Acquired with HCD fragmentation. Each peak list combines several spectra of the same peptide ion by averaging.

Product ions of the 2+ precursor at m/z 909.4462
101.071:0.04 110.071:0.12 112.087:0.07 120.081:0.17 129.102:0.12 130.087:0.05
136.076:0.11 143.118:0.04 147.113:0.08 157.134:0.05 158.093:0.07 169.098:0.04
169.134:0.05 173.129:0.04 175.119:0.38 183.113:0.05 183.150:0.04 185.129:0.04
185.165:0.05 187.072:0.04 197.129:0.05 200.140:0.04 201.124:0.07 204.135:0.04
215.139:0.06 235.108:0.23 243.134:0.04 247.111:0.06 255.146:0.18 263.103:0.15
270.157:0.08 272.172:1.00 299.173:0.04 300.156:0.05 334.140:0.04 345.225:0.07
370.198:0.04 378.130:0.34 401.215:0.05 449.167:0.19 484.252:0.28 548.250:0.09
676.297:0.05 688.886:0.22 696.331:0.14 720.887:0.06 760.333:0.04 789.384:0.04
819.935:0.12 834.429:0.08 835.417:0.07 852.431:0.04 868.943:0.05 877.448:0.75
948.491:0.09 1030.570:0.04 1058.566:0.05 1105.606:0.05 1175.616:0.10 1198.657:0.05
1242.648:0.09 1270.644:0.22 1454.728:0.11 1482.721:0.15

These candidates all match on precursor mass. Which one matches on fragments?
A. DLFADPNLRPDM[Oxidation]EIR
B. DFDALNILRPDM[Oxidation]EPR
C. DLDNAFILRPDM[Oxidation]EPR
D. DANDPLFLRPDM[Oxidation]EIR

Result: B, DFDALNILRPDM[Oxidation]EPR. Matching the b and y ions to the spectrum gives 1 for A, 13 for B, 9 for C and 2 for D.

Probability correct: 0.99
Fragment annotation:
175.119  y1
272.172  y2
401.215  y3
548.250  y4
760.333  y6
720.887  y12^2
263.103  b2
378.130  b3
449.167  b4
676.297  b6
789.384  b7
1058.566  b9
1270.644  b11
158.093  y1-NH3
255.146  y2-NH3
484.252  y4-CH4SO
696.331  y6-CH4SO
852.431  y7-CH4SO
688.886  y12-CH4SO^2
1482.721  b13-CH4SO
235.108  a2
1030.570  a9
1242.648  a11
877.448  prec-CH4SO^2
157.134  internal AL-CO
185.129  internal AL
187.072  internal DA
299.173  internal ALN
300.156  internal DAL
334.140  internal FDA
112.087  imm R-NH3
120.081  imm F